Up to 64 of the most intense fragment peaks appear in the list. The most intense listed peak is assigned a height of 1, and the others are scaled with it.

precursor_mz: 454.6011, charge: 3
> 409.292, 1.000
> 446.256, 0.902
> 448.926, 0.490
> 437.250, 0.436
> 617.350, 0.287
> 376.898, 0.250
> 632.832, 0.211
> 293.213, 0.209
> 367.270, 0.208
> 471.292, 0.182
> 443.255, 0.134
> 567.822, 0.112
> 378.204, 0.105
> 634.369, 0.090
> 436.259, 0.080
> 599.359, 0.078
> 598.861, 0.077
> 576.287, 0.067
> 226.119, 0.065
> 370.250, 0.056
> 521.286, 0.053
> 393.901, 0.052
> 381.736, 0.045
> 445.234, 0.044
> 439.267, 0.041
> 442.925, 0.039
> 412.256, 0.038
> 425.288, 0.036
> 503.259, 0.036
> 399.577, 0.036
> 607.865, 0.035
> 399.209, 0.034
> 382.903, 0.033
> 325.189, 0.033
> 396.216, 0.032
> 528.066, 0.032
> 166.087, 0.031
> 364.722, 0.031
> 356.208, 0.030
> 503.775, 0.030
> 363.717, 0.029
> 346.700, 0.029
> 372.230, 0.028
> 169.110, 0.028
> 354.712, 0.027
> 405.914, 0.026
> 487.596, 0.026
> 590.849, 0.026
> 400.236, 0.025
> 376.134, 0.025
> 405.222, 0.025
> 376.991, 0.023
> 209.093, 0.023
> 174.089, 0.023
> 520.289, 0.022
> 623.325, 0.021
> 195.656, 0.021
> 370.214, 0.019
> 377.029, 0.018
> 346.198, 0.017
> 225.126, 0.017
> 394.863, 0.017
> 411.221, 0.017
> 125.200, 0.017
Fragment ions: y1 +F at 166.087, y4 +RQA at 521.286, y5 +I at 634.369, y6^2 +K at 381.736, y7^2 +E at 446.256, y8^2 +D at 503.775, y9^2 +K at 567.822, y10^2 +V at 617.350, b4 at 471.292, b6^2 +EK at 364.722, b10^2 at 598.861, y7-H2O^2 at 437.250, b6-NH3^2 at 356.208, b7-H2O^2 at 412.256, precursor-NH3^3 at 448.926, b10^2+i at 599.359
What it could be:
1) KVKDEKIRQAF 0.99
PTMs: none | Molecular formula: C61H104N18O17 | Theoretical neutral mass: 1360.7827 Da | Explained intensity: 46% | Bond coverage: 8 of 10 | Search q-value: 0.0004 | From protein: Structural maintenance of chromosomes protein 4 (SMC4, Q9NTJ3) | Location: 698-708 | Protein's organism: Homo sapiens | Measured neutral mass: 1360.781 Da

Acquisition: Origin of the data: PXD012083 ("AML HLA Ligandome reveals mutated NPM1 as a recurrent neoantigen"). The biological material was derived from Homo sapiens. The sample: material: peripheral blood mononuclear cells; clinical group: acute myeloid leukemia; extract: HLA-bound peptides (immunoprecipitation). No digest: the peptides were measured without adding a protease. The method of fragmentation was CID.